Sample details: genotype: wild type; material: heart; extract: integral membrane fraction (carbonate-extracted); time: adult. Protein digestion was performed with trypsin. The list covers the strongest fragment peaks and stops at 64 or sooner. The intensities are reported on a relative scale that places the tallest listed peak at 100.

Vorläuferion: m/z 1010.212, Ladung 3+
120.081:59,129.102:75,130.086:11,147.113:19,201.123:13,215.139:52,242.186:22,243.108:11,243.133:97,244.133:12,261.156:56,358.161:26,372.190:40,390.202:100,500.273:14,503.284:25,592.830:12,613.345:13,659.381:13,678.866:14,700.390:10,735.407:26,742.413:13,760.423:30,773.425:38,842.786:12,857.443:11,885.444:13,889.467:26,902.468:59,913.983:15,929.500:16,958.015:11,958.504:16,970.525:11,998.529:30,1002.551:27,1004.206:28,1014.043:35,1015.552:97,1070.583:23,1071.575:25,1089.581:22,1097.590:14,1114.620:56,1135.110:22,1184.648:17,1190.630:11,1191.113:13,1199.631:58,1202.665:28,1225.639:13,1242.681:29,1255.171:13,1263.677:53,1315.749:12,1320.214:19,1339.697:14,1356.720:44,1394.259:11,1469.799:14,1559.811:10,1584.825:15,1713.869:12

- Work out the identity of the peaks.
  147.113 (y1 +K) | 261.156 (y2 +N) | 659.381 (y5 +RLE) | 773.425 (y6 +N) | 902.468 (y7 +E) | 1015.552 (y8 +I) | 1114.620 (y9 +V) | 1242.681 (y10 +Q) | 1356.720 (y11 +N) | 678.866 (y11 2+) | 1469.799 (y12 +L) | 735.407 (y12 2+) | 1584.825 (y13 +D) | 1713.869 (y14 +E) | 857.443 (y14 2+) | 913.983 (y15 2+ +L) | 970.525 (y16 2+ +L) | 1014.043 (y17 2+ +S) | 1070.583 (y18 2+ +I) | 1135.110 (y19 2+ +E) | 1199.631 (y20 2+ +E) | 929.500 (y23 3+ +FLK) | 243.133 (b2 +EL) | 390.202 (b3 +F) | 503.284 (b4 +L) | 760.423 (b6 +KE) | 889.467 (b7 +E) | 1002.551 (b8 +I) | 1089.581 (b9 +S) | 1202.665 (b10 +L) | 1315.749 (b11 +L) | 1559.811 (b13 +ED) | 958.015 (b16 2+ +LNQ) | 1263.677 (b21 2+) | 1320.214 (b22 2+ +L) | 129.102 (y1-H2O) | 130.086 (y1-NH3) | 885.444 (y7-NH3) | 998.529 (y8-NH3) | 1097.590 (y9-NH3) | 1225.639 (y10-NH3) | 1339.697 (y11-NH3) | 1190.630 (y20-H2O 2+) | 1191.113 (y20-NH3 2+) | 372.190 (b3-H2O) | 742.413 (b6-H2O) | 1071.575 (b9-H2O) | 1184.648 (b10-H2O) | 592.830 (b10-H2O 2+) | 1255.171 (b21-NH3 2+) | 215.139 (a2) | 1004.206 (prec-H2O 3+) | 201.123 (internal-IS) | 242.186 (internal-LK) | 243.108 (internal-NQ) | 358.161 (internal-LED) | 500.273 (internal-LKEE) | 120.081 (imm. F)

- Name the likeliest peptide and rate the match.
  ELFLKEEISLLEDLNQVIENRLENK (99%)